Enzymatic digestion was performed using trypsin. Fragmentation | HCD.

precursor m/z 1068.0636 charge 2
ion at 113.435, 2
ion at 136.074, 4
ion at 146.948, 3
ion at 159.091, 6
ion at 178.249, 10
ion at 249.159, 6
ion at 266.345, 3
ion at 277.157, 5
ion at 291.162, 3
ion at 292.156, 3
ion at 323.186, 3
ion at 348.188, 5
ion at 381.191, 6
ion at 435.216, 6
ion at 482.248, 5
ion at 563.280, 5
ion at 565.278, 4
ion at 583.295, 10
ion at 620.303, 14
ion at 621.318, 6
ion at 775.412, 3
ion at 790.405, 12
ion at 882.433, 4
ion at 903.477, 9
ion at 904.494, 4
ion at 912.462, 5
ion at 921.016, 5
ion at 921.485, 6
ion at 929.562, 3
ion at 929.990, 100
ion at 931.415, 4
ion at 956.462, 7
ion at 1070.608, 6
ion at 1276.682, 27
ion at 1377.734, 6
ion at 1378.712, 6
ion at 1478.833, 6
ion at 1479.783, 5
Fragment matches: {"y19^2": 929.990, "y14": 1276.682, "y8": 620.303, "y10": 790.405, "y11": 903.477, "imm(W)": 159.091, "internal PPW": 381.191, "y5": 435.216, "y15": 1377.734, "y19-NH3^2": 921.485, "a2": 249.159, "b2": 277.157, "y7": 563.280, "y4": 348.188, "imm(Y)": 136.074, "y3": 291.162}
Rank 1: YIPPWTTPYIIGIGGASGSGK (near certain)
Mods: none; Monoisotopic mass: 2134.1099 Da; Bonds covered: 10 of 20; Precursor neutral mass: 2134.113 Da; Stretches of unproven order: Y1-I2, P3-T6, P8-I10, G12-I13, G15-A16, S19-K21